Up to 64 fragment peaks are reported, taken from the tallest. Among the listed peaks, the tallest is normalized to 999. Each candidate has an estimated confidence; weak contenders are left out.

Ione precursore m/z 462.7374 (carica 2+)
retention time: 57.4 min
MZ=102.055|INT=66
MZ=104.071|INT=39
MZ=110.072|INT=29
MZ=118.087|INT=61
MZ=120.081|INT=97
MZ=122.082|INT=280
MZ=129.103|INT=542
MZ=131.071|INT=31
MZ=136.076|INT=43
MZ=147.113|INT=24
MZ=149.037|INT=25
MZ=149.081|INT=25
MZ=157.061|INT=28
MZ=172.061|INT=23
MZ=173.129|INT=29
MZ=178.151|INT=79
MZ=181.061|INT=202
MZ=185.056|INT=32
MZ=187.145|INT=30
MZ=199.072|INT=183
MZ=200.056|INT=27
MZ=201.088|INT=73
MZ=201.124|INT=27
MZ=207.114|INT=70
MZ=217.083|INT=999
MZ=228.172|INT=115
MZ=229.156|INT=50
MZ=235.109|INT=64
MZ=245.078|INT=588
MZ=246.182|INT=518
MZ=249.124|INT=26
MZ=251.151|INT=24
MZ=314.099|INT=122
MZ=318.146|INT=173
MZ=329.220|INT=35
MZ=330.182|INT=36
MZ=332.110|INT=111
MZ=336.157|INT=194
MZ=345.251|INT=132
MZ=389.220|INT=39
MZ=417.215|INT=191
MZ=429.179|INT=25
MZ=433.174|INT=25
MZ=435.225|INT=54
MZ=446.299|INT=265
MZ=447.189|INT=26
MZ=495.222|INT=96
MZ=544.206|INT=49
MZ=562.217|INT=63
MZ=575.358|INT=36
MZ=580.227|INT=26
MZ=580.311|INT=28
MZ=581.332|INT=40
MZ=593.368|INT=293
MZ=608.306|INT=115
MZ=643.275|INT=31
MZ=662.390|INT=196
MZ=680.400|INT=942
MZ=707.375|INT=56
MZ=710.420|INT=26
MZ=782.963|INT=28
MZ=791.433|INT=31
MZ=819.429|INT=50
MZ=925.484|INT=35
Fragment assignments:
  102.055 E immonium
  118.087 y1
  120.081 F immonium
  173.129 internal TV-CO
  201.124 internal TV
  207.114 internal SF-CO
  217.083 a2
  228.172 y2-H2O
  229.156 y2-NH3
  235.109 internal SF
  245.078 b2
  246.182 y2
  249.124 internal FT
  314.099 b3-H2O
  318.146 internal SFT-H2O
  329.220 internal TVK
  332.110 b3
  336.157 internal SFT
  345.251 y3
  435.225 internal SFTV
  446.299 y4
  562.217 b5-H2O
  575.358 y5-H2O
  580.227 b5
  593.368 y5
  662.390 y6-H2O
  680.400 y6
  791.433 y7-H2O
Possible peptides:
#1 DESFTVKV - 0.99
Matched intensity: 67% | Bonds covered: 6 of 7 | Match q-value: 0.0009 | Species: Homo sapiens | Observed mass: 923.460 Da | Order taken from the database: D1-E2

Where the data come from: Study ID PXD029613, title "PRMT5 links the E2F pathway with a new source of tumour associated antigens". Source species: Homo sapiens. No protease was used to prepare these peptides. The instrument used was Orbitrap Fusion Lumos.